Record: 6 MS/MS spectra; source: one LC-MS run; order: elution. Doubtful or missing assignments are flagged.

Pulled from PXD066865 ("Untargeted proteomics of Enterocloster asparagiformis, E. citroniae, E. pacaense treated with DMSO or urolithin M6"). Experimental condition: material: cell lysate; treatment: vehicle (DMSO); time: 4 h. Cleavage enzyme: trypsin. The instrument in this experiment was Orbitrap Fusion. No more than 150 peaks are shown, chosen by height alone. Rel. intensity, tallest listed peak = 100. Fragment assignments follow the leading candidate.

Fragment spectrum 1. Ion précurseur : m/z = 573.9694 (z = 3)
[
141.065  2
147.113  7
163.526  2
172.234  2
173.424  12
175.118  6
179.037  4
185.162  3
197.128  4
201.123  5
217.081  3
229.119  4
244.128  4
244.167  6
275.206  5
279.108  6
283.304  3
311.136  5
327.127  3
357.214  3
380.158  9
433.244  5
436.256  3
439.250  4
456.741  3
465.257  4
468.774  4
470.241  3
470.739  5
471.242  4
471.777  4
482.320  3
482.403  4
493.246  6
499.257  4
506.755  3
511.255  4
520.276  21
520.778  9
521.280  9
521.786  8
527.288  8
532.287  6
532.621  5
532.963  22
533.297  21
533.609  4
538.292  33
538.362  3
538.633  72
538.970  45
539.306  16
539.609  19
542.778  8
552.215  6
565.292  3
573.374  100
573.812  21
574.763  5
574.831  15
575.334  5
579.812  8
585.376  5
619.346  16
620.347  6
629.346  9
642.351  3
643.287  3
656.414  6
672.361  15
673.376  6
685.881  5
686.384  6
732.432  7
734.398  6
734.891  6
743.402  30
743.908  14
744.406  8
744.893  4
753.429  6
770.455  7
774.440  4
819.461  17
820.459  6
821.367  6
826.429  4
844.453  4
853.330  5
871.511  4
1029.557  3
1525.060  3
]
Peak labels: none
Matches: unknown

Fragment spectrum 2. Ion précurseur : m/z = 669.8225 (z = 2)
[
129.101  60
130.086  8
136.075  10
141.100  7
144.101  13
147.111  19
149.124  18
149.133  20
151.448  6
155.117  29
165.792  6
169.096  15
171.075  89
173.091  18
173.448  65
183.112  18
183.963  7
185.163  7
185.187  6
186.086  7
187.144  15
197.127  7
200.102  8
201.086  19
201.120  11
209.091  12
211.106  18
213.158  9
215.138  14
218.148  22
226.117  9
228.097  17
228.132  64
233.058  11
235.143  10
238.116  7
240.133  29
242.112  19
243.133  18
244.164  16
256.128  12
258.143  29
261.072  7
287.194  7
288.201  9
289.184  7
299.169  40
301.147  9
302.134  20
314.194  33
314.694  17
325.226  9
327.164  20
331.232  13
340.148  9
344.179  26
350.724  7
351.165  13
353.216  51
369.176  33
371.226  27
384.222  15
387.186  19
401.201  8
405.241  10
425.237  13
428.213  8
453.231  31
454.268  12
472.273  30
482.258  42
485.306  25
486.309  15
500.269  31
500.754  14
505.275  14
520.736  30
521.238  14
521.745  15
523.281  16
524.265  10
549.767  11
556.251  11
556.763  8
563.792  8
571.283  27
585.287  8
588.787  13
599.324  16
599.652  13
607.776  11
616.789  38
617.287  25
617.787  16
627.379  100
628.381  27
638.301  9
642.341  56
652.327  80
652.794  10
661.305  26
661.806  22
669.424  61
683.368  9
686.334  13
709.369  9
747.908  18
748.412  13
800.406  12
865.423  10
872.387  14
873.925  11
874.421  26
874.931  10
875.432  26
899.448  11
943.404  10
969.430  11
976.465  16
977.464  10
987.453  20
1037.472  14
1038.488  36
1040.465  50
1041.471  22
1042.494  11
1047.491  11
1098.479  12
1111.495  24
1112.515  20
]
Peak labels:
y1: 147.111
y9: 943.404
y10: 1040.465
y10^2: 520.736
y11: 1111.495
y11^2: 556.251
b2: 228.132
b3: 299.169
y1-18: 129.101
y1-17: 130.086
y10-64: 976.465
b2-17: 211.106
prec-17^2: 661.305
y10^2 isotope: 521.238
prec-17^2 isotope: 661.806
y10-64 isotope: 977.464
y10 isotope: 1041.471
Matches: {"VQAPASDSAFAM(ox)K": "65%"}

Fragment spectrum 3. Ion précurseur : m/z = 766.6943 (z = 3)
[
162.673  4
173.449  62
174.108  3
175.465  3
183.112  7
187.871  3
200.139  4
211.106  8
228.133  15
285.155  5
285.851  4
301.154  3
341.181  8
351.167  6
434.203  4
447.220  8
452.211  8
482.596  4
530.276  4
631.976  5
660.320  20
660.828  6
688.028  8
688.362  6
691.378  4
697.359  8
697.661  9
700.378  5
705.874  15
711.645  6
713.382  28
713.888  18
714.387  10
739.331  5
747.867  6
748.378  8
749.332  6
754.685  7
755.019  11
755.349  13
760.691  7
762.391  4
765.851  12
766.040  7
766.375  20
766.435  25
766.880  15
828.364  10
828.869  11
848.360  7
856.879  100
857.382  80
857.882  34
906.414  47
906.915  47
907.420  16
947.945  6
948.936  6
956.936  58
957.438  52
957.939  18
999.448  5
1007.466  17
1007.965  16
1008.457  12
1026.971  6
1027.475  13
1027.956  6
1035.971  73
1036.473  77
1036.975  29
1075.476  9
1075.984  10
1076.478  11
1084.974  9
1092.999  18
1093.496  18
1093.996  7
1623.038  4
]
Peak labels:
y4: 447.220
y6: 739.331
y13^2: 747.867
y14^2: 828.364
y15^2: 856.879
y16^2: 906.414
y17^2: 956.936
y18^2: 1007.466
y19^2: 1035.971
y20^2: 1092.999
b2: 228.133
b3: 285.155
y15-17^2: 848.360
y17-18^2: 947.945
y19-18^2: 1026.971
b2-17: 211.106
a2: 200.139
prec-18^3: 760.691
y14^2 isotope: 828.869
y15^2 isotope: 857.382
y15^2 2nd isotope: 857.882
y16^2 isotope: 906.915
y16^2 2nd isotope: 907.420
y17^2 isotope: 957.438
y17^2 2nd isotope: 957.939
y18^2 isotope: 1007.965
y19-18^2 isotope: 1027.475
y19^2 isotope: 1036.473
y19^2 2nd isotope: 1036.975
y20^2 isotope: 1093.496
y20^2 2nd isotope: 1093.996
Matches: {"LNGTTVGC[+58.0055]VANRSEVYENGEK": "90%"}
Taxon: [Clostridium] asparagiforme

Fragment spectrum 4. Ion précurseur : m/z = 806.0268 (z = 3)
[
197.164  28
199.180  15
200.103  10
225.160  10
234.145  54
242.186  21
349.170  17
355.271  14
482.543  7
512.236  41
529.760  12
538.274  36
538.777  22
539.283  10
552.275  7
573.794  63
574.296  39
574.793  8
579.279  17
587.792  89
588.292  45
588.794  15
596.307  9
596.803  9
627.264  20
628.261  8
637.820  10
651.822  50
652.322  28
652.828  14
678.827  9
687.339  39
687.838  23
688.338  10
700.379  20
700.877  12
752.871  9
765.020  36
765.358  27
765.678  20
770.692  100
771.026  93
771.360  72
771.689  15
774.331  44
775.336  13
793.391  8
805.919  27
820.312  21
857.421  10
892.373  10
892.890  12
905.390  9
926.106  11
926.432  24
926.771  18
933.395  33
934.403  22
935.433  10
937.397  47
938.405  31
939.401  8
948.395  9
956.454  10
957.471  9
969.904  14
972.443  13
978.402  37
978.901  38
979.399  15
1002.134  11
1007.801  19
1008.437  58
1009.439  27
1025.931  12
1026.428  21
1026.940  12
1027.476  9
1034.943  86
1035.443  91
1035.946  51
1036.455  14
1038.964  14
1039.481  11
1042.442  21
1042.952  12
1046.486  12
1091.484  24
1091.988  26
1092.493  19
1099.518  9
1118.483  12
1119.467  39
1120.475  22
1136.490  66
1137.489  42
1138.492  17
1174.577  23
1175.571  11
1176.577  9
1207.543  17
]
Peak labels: none
Matches: no reliable match

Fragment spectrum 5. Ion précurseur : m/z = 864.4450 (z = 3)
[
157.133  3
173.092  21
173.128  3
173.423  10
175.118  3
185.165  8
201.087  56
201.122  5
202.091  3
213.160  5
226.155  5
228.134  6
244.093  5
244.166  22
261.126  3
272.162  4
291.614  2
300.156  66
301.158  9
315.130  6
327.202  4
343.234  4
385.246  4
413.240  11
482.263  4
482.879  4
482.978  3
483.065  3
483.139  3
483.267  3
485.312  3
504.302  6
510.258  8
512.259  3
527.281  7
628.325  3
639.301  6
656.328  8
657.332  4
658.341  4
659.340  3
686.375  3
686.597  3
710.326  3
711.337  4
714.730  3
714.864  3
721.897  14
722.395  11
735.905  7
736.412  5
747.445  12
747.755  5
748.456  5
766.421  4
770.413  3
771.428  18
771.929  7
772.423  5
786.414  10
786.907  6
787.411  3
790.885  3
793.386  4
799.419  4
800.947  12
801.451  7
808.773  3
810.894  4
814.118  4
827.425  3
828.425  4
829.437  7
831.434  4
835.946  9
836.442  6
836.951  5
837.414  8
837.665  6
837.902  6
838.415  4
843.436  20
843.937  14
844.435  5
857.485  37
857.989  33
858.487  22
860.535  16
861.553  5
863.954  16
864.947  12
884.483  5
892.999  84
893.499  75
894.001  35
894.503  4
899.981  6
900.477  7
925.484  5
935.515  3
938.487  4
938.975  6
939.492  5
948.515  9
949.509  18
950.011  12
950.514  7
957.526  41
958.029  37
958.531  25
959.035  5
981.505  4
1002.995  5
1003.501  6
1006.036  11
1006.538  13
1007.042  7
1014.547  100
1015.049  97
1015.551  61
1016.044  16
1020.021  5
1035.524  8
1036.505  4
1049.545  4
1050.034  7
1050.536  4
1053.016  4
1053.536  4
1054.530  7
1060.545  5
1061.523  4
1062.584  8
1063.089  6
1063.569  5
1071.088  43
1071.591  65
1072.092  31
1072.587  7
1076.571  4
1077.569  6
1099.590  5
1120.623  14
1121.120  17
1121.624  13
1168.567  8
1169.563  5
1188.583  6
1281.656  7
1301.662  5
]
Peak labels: none
Matches: no reliable match

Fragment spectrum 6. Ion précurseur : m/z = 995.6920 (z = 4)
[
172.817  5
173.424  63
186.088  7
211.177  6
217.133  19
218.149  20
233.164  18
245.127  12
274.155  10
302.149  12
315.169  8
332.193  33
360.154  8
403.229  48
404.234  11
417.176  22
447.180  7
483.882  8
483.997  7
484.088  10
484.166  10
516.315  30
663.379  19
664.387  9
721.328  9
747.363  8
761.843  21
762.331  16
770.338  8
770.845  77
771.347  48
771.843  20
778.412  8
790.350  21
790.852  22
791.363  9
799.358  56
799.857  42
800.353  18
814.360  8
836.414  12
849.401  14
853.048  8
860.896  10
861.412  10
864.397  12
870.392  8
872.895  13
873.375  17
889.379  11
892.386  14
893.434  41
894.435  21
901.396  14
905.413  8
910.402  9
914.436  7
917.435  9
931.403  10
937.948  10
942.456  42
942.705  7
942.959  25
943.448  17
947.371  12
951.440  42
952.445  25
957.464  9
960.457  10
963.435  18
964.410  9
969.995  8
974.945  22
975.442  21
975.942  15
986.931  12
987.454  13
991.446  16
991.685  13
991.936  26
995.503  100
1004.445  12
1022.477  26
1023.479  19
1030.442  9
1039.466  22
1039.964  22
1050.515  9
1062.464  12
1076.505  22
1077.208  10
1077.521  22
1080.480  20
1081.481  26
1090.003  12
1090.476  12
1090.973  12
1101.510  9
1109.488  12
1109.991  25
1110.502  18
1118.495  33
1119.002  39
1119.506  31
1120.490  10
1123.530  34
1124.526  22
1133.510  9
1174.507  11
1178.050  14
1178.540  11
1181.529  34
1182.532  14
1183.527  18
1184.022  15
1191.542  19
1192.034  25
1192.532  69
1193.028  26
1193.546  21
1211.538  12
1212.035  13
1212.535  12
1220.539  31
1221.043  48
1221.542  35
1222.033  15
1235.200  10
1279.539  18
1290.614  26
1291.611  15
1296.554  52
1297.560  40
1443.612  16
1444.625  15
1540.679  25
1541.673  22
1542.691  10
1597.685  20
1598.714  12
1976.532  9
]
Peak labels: none
Matches: unassigned